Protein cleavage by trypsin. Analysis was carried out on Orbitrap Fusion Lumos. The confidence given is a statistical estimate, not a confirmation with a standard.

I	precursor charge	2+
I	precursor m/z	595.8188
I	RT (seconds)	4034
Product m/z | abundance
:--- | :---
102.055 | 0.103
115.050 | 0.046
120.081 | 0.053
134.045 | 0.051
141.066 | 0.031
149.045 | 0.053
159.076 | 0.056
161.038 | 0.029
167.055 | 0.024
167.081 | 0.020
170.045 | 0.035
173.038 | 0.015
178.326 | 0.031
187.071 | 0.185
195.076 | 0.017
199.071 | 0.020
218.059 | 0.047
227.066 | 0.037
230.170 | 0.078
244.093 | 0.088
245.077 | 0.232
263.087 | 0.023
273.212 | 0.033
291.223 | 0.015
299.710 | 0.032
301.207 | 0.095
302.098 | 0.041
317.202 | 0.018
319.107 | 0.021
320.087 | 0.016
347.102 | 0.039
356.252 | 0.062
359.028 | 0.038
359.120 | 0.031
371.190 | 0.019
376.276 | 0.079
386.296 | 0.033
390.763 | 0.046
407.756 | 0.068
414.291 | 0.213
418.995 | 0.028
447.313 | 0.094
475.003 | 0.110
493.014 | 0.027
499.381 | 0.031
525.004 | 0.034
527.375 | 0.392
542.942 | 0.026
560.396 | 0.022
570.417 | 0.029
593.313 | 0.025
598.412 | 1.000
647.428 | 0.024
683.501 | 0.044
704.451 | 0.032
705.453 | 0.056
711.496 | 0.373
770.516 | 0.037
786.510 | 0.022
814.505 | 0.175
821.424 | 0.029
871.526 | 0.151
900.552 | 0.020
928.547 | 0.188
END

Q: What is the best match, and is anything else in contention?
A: [TMT6plex]-ALLALCGGED - 0.99

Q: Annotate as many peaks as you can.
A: 134.045 [y1] | 263.087 [y2] | 301.207 [b1] | 414.291 [b2] | 527.375 [b3] | 598.412 [b4] | 711.496 [b5] | 814.505 [b6] | 871.526 [b7] | 928.547 [b8] | 245.077 [y2-18] | 302.098 [y3-18] | 359.120 [y4-18] | 273.212 [a1] | 386.296 [a2] | 499.381 [a3] | 570.417 [a4] | 683.501 [a5] | 786.510 [a6] | 900.552 [a8] | 115.050 [GG internal] | 159.076 [GE-28 internal] | 161.038 [CG internal] | 187.071 [GE internal] | 218.059 [CGG internal] | 244.093 [GGE internal] | 347.102 [CGGE internal] | 102.055 [imm E] | 230.170 [whole tag]

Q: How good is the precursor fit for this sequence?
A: The expected m/z is 595.8181, making the error +1.2 ppm.

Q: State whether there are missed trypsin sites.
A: No, none.

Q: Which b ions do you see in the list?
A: b1, b2, b3, b4, b5, b6, b7 and b8.

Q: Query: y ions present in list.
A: y1 and y2.